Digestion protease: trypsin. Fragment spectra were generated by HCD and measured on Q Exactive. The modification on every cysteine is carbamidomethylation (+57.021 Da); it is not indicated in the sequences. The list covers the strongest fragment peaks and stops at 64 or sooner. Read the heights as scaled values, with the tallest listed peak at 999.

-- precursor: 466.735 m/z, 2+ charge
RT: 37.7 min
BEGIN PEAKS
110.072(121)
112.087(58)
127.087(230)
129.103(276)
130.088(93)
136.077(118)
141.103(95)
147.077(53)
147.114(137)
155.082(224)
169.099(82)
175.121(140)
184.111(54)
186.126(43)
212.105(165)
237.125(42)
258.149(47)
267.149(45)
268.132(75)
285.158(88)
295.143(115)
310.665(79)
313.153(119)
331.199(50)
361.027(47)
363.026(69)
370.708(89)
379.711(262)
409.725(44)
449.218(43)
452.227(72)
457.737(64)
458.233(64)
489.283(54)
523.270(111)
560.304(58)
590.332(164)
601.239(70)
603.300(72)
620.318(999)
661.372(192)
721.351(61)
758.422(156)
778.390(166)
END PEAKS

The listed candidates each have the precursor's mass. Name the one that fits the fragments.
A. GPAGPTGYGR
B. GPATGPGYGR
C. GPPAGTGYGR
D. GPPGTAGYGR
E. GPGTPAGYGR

Choice E, GPGTPAGYGR.

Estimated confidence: 0.99
Interpreted peaks: 112.087 = imm R-NH3, 127.087 = a2, 136.077 = imm Y, 141.103 = internal PA-CO, 155.082 = b2, 169.099 = internal PA, 175.121 = y1, 184.111 = a3, 212.105 = b3, 285.158 = a4, 295.143 = b4-H2O, 310.665 = y6++, 313.153 = b4, 452.227 = y4, 457.737 = precursor-H2O++, 523.270 = y5, 603.300 = y6-NH3, 620.318 = y6, 778.390 = y8